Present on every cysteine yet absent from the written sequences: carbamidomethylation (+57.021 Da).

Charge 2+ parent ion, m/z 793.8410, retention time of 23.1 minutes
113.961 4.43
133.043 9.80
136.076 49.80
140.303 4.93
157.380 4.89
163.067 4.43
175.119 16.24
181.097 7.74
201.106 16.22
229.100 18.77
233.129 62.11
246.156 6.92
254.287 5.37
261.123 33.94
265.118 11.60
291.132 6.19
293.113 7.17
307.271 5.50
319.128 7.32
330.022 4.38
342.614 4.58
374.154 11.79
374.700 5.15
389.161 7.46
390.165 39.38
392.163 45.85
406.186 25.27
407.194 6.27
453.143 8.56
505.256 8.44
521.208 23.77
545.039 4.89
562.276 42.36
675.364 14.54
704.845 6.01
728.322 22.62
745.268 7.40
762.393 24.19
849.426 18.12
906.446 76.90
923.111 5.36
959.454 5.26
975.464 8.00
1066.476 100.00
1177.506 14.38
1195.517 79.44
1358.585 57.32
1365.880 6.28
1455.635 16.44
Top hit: MPYECGSSLGVCAR
Reliability: 99%
Mods: only the fixed ones; Chemical formula: C64H103N19O22S3; Theoretical neutral mass: 1585.6687 Da; Error: -0.8 ppm; Explained intensity: 88%; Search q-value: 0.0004; Residues the ladder does not order: none
Matched peaks: Imm-C(cam) at 133.043, Imm-Y at 136.076, y1 at 175.119, a2 at 201.106, b2 at 229.100, internal PY-CO at 233.129, y2 at 246.156, internal PY at 261.123, internal YE-CO at 265.118, internal YE at 293.113, b3-H2O at 374.154, y3-NH3 at 389.161, internal PYE at 390.165, b3 at 392.163, y3 at 406.186, internal YEC at 453.143, y4 at 505.256, b4 at 521.208, y5 at 562.276, y6 at 675.364, y13 2+ at 728.322, y7 at 762.393, y8 at 849.426, y9 at 906.446, y10 at 1066.476, y11-H2O at 1177.506, y11 at 1195.517, y12 at 1358.585, y13 at 1455.635

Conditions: The sample was digested using trypsin. Acquisition was done on Q Exactive.